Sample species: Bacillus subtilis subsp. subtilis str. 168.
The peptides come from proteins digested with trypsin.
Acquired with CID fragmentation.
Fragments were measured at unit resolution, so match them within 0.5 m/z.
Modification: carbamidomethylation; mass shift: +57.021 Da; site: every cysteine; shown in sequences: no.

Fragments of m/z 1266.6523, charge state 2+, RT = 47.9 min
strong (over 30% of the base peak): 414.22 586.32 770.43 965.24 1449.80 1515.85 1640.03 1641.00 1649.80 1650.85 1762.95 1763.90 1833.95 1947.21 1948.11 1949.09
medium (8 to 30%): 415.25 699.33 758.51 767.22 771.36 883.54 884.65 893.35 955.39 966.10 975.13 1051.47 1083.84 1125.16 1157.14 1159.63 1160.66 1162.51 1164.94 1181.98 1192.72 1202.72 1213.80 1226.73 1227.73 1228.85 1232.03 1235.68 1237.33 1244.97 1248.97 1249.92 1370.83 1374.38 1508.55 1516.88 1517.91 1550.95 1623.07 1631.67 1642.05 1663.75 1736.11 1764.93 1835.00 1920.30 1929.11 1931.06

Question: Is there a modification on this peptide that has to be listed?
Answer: No, none to report.

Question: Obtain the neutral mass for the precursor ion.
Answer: 2531.290 Da [(m/z − 1.00728) × 2].

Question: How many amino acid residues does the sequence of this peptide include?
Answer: Its length is 25 residues.

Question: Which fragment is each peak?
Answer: 414.22 is y4, 586.32 is y6 +GD, 699.33 is y7 +I, 770.43 is y8 +A, 883.54 is y9 +I, 1083.84 is y11 +TV, 1370.83 is y14 +TGE, 1640.03 is y16 +LR, 1929.11 is y19 +SSD, 965.24 is y19^2+, 1181.98 is y23^2+, 893.35 is b9, 1162.51 is b11 +LR, 1449.80 is b14 +TGE, 1550.95 is b15 +T, 1649.80 is b16 +V, 1762.95 is b17 +I, 1833.95 is b18 +A, 1947.21 is b19 +I, 1631.67 is b16-H2O, 771.36 is y8 isotope, 884.65 is y9 isotope, 1641.00 is y16 isotope, 1650.85 is b16 isotope, 1763.90 is b17 isotope, 1835.00 is b18 isotope, 1948.11 is b19 isotope

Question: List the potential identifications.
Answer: VANFGDSSDLRTGETVIAIGDPLGK
Chance of being right: 99%
Other possibilities: none close

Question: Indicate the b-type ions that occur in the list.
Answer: b9, b11, b14, b15, b16, b17, b18 and b19.